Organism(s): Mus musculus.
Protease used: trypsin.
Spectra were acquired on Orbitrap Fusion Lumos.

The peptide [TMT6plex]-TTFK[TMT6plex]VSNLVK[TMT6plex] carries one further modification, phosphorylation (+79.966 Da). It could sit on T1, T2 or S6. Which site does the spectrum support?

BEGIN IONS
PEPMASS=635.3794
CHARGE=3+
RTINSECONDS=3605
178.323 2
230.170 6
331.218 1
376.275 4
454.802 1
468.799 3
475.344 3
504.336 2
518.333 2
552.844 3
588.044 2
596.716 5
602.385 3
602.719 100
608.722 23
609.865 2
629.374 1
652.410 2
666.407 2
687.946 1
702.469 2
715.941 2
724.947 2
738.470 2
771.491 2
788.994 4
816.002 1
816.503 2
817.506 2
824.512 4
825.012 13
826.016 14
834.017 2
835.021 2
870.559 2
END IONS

The modification is located at S6, i.e. [TMT6plex]-TTFK[TMT6plex]VS[Phospho]NLVK[TMT6plex]. It is S6, and not T2, that fits b4++ at 468.799 and b5++ at 518.333. S6, not T1, is consistent with b1 at 331.218, b4++ at 468.799 and b5++ at 518.333.

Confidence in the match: 0.99
Annotation: whole tag at 230.17, b1 at 331.22, y1 at 376.28, b4++ at 468.80, y2 at 475.34, b5++ at 518.33, b6-H3PO4++ at 552.84, precursor-H3PO4+++ at 602.72, b7-H3PO4++ at 609.87, precursor-H2O+++ at 629.37, b8-H3PO4++ at 666.41, y8-H3PO4++ at 687.95, y4 at 702.47, b9-H3PO4++ at 715.94, y9-H3PO4++ at 738.47, y5-H3PO4 at 771.49, y6-H3PO4 at 870.56